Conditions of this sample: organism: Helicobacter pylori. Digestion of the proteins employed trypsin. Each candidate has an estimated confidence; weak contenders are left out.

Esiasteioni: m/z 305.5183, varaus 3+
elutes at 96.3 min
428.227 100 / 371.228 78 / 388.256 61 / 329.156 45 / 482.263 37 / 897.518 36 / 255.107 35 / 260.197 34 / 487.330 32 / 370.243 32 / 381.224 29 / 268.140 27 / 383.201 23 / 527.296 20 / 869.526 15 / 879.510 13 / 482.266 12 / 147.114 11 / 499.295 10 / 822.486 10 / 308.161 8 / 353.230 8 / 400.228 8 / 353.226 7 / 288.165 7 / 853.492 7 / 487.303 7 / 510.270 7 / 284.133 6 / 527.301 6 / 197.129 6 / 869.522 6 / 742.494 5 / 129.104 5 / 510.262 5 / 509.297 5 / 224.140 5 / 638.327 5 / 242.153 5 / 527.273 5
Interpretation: [Carbamidomethyl]-DRVVQIK
Probability correct: 0.80
Alternative assignments: D[Carbamidomethyl]RVVQIK [0.10]
Protein: Chaperonin GroEL (groEL, A0A6F8EHP7); Protein positions: 343-349; Species: Helicobacter pylori; Precursor neutral mass: 913.533 Da
Ions assigned for the leading candidate: 129.104 = y1-H2O, 147.114 = y1, 260.197 = y2, 329.156 = b2, 370.243 = y3-H2O, 371.228 = y3-NH3, 388.256 = y3, 400.228 = a3, 428.227 = b3, 487.330 = y4, 510.270 = b4-NH3, 527.296 = b4, 638.327 = b5-NH3, 742.494 = y6